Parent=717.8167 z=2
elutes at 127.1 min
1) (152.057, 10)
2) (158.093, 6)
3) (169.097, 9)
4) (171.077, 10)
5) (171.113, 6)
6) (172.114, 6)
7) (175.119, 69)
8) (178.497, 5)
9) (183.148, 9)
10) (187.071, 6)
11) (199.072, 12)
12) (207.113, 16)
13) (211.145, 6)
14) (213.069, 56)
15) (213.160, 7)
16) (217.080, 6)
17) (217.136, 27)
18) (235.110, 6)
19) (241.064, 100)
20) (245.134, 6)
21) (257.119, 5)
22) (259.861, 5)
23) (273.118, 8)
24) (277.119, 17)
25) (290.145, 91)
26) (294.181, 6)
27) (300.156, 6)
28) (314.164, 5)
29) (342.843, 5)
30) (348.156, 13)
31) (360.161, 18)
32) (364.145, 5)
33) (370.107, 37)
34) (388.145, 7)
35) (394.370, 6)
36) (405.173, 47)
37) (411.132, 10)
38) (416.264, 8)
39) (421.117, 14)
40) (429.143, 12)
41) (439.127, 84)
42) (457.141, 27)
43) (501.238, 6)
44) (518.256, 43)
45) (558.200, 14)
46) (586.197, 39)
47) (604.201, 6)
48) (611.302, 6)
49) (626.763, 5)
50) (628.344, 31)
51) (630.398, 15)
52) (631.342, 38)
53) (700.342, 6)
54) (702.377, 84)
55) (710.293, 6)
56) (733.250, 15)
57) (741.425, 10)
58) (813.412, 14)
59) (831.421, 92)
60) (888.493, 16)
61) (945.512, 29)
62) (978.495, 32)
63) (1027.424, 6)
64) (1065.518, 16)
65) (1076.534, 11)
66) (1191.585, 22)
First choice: C[+39.9949]PESFEALIDDR
Confidence: likely, 75%
Peak identities: 158.093 -> y1-17; 175.119 -> y1; 199.072 -> ES-18 internal; 207.113 -> SF-28 internal; 213.069 -> a2; 217.080 -> ES internal; 235.110 -> SF internal; 241.064 -> b2; 273.118 -> y2-17; 277.119 -> FE internal; 290.145 -> y2; 348.156 -> FEA internal; 370.107 -> b3; 388.145 -> y3-17; 405.173 -> y3; 429.143 -> a4; 439.127 -> b4-18; 457.141 -> b4; 518.256 -> y4; 586.197 -> b5-18; 604.201 -> b5; 631.342 -> y5; 702.377 -> y6; 733.250 -> b6; 813.412 -> y7-18; 831.421 -> y7; 978.495 -> y8; 1065.518 -> y9

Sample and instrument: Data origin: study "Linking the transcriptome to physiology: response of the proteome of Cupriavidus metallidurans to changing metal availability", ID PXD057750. In terms of species, the sample is from Cupriavidus metallidurans CH34. The sample: medium: Tris-buffered mineral salt medium with sodium gluconate. Protein cleavage by trypsin. The mass spectrometer used was Orbitrap Exploris 480, with HCD as the fragmentation method.